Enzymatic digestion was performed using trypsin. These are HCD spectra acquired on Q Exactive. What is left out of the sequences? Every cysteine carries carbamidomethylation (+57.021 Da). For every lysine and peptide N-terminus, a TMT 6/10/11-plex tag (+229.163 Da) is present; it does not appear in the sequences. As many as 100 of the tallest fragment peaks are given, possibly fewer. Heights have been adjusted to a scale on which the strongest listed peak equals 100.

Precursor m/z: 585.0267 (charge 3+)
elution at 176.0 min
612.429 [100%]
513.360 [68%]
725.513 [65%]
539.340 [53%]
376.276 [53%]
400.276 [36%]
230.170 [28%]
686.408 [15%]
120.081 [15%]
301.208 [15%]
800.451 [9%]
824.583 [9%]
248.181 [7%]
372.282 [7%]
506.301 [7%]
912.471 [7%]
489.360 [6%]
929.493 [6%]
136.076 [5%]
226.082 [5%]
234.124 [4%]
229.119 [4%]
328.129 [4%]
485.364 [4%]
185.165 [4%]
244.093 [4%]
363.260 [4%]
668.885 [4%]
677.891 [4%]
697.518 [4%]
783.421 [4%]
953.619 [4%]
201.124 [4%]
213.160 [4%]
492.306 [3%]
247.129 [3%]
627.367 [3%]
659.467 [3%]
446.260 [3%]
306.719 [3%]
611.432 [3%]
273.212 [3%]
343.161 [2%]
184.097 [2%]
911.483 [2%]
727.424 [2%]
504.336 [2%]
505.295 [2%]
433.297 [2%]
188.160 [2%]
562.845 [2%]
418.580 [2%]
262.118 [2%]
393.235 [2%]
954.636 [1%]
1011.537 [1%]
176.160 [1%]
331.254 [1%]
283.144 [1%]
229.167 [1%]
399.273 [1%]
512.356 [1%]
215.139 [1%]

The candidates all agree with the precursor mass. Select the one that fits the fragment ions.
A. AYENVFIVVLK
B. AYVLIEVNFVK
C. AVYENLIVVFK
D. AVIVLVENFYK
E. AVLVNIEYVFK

Answer: D
Tally of matched b and y ions: 3 for A, 2 for B, 3 for C, 12 for D and 6 for E.

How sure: very strong, 99%
Assigned peaks:
| m/z | ion |
|---|---|
| 120.08 | immonium F |
| 136.08 | immonium Y |
| 185.17 | int. VI-CO |
| 201.12 | int. VE-CO |
| 213.16 | int. VI |
| 226.08 | int. EN-H2O |
| 229.12 | int. VE |
| 230.17 | intact tag |
| 234.12 | int. NF-CO |
| 244.09 | int. EN |
| 262.12 | int. NF |
| 273.21 | a1 |
| 301.21 | b1 |
| 343.16 | int. VEN |
| 372.28 | a2 |
| 376.28 | y1 |
| 400.28 | b2 |
| 485.36 | a3 |
| 513.36 | b3 |
| 539.34 | y2 |
| 612.43 | b4 |
| 668.89 | y9-NH3²⁺ |
| 686.41 | y3 |
| 697.52 | a5 |
| 725.51 | b5 |
| 783.42 | y4-NH3 |
| 800.45 | y4 |
| 824.58 | b6 |
| 911.48 | y5-H2O |
| 912.47 | y5-NH3 |
| 929.49 | y5 |
| 953.62 | b7 |
| 1011.54 | y6-NH3 |